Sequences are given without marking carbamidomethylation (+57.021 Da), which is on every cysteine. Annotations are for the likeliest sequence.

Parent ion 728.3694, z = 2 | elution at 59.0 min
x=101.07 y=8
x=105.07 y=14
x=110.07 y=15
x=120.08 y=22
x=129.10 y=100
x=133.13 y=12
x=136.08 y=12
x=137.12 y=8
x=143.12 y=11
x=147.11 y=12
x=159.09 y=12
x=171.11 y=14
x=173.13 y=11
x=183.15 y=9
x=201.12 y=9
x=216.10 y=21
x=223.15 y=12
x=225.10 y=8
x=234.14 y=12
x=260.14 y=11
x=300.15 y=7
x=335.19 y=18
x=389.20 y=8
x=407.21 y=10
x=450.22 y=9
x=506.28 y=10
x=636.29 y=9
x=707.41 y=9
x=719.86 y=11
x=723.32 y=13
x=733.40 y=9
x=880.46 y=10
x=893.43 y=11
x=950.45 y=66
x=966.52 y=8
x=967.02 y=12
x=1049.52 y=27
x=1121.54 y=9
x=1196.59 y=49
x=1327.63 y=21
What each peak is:
120.08 → Imm-F
129.10 → y1-18
143.12 → int GL-28
147.11 → y1
159.09 → Imm-W
171.11 → int GL
173.13 → int LS-28
201.12 → int LS
234.14 → y2
260.14 → b2
335.19 → y3
389.20 → b3-18
407.21 → b3
450.22 → y4
506.28 → b4
636.29 → y5
723.32 → y6
733.40 → b7
893.43 → y8
950.45 → y9
1049.52 → y10
1121.54 → b10
1196.59 → y11
1327.63 → y12
Top candidate: KMFVGGLSWDTSK
How sure: 99%
Alternatives: none in contention
Mods: none
Monoisotopic mass: 1454.7228 Da
Precursor error: +1.0 ppm
Matched intensity: 73%
Bond coverage: 11 of 12
Protein match: Heterogeneous nuclear ribonucleoprotein A/B (HNRNPAB, Q99729)
Precursor neutral mass: 1454.724 Da

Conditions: The origin of the sample is Homo sapiens. Conditions of this sample: extract: whole proteome; method: triplex SILAC (light/medium/heavy), basic reversed-phase fractionation, Q Exactive; silac mix: light lenalidomide 1 uM, medium lenalidomide 10 uM, heavy DMSO; fraction: 19. Fragmentation used: HCD.